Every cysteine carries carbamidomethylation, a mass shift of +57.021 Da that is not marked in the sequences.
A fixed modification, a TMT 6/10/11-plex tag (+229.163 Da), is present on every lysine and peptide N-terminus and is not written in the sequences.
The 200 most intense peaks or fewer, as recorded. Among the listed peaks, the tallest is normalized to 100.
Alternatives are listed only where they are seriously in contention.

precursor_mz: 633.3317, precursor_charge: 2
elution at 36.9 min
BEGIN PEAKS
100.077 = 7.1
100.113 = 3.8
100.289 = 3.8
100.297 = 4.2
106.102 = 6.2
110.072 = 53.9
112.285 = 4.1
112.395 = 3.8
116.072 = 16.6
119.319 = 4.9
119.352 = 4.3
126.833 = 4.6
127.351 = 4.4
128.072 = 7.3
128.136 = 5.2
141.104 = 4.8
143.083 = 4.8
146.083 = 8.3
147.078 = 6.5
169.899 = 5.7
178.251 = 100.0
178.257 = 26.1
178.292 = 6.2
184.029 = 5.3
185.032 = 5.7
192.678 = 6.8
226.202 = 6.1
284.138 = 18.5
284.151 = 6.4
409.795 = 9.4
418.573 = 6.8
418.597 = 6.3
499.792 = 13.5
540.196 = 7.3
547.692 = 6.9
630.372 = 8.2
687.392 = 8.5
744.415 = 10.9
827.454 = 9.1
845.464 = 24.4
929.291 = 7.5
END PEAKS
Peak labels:
147.078: y1+
284.138: y2+
630.372: b4+
687.392: b5+
744.415: b6+
845.464: b7+
827.454: b7-H2O+
110.072: Imm-H
128.136: reporter ion
Proposed sequence: EVTAGGTHHQ
Reliability: 99%
Chemical formula: C50[13C]4H85N16[15N]O18; Calculated monoisotopic mass: 1264.6363 Da; Precursor mass error: +9.9 ppm; Explained intensity: 31%; Bond coverage: 6 of 9; Residues the ladder does not order: E1-A4

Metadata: The sample material stems from Desulfitobacterium hafniense DCB-2. The sample: strain: DCB-2; material: cells; extract: OFF-Gel peptide fraction; fraction: 08. Proteolysis: trypsin. Fragmentation by HCD; spectra measured on Orbitrap Fusion Lumos.